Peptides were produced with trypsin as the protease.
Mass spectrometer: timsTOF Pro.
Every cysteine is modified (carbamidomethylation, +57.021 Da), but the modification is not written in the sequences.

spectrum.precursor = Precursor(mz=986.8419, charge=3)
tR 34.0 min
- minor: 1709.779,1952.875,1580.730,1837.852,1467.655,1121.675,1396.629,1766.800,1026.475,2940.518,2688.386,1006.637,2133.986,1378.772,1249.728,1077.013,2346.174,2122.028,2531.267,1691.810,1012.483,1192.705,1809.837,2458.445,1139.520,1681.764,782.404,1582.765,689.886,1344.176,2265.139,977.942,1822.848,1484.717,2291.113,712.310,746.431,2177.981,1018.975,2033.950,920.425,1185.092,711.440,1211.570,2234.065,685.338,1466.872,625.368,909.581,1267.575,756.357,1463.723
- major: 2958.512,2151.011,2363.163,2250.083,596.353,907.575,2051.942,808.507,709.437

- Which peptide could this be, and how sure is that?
  AEVTGHVGMEQAGEALEGADVVVIPAGVPR
Match confidence: very strong

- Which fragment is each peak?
  y6 596.353 | y7 709.437 | y8 808.507 | y9 907.575 | y10 1006.637 | y11 1121.675 | y12 1192.705 | y13 1249.728 | y13++ 625.368 | y14 1378.772 | y14++ 689.886 | y15++ 746.431 | y23 2265.139 | b11 1139.520 | b13 1267.575 | b14 1396.629 | b15 1467.655 | b16 1580.730 | b17 1709.779 | b18 1766.800 | b19 1837.852 | b20 1952.875 | b21 2051.942 | b21++ 1026.475 | b22 2151.011 | b23 2250.083 | b24 2363.163 | b26 2531.267 | b28++ 1344.176 | b21-H2O 2033.950 | b22-NH3 2133.986 | a19 1809.837 | precursor 2958.512